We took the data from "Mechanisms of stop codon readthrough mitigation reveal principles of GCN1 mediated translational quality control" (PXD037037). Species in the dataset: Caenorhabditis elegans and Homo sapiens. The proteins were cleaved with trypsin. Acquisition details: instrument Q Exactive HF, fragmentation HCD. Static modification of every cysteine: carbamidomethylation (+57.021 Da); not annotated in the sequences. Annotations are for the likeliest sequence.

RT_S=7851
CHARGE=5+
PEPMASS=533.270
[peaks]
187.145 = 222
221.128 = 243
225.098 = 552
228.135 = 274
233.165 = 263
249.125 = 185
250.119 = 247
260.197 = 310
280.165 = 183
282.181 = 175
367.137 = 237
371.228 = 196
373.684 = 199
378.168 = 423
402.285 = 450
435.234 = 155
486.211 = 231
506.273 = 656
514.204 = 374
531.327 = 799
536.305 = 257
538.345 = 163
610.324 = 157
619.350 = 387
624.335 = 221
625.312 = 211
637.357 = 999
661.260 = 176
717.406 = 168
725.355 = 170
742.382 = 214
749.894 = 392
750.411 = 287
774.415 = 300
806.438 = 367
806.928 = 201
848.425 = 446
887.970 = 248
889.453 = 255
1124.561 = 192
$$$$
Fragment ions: 402.285 (y3) | 531.327 (y4) | 717.406 (y5) | 774.415 (y6) | 889.453 (y7) | 749.894 (y12++) | 806.438 (y13++) | 887.970 (y14++) | 514.204 (b4) | 486.211 (a4) | 367.137 (int(DNH))
Peptide: FDNHFINYLNRPEIDGWEVRK
How sure: 99%
Chemical formula: C122H176N34O34 | Theoretical neutral mass: 2661.3088 Da | Backbone bonds with an ion: 9 of 20 | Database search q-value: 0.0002 | From protein: Cytochrome c oxidase subunit 5A, mitochondrial (cox-5A, P55954) | Residues: 44-64 | Protein's organism: Caenorhabditis elegans | Observed mass: 2661.314 Da | Stretches of unproven order: F1-H4, F5-N7, N10-I14, V19-K21